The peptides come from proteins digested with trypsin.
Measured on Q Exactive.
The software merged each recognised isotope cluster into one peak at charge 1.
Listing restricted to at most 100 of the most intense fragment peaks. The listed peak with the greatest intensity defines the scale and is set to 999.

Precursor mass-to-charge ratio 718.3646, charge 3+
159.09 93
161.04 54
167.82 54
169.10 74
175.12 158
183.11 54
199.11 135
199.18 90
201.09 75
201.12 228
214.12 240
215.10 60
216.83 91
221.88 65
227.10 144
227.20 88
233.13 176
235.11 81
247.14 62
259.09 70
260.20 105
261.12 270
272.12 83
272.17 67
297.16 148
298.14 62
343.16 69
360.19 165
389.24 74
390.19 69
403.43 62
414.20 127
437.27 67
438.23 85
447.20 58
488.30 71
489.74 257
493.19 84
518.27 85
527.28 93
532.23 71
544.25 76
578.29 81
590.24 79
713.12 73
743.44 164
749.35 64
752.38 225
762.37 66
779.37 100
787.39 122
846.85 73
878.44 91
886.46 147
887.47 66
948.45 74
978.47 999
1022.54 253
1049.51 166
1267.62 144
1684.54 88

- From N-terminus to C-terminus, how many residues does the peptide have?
  The peptide has 20 residues.

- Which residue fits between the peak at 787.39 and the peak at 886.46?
  Taking the difference yields 99.07, in agreement with valine (V), residue mass 99.07.

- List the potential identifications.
  AAAAELPYVFAAPESFEELK - secure

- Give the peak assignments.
  214.12 b3 | 260.20 y2 | 272.12 AAE internal | 298.14 APE internal | 360.19 PYV internal | 389.24 y3 | 414.20 b5 | 489.74 y8++ | 493.19 ESFE internal | 527.28 b6 | 578.29 PYVFA internal | 590.24 PESFE internal | 752.38 y6 | 787.39 b8 | 886.46 b9 | 978.47 y8 | 1049.51 y9 | 1267.62 y11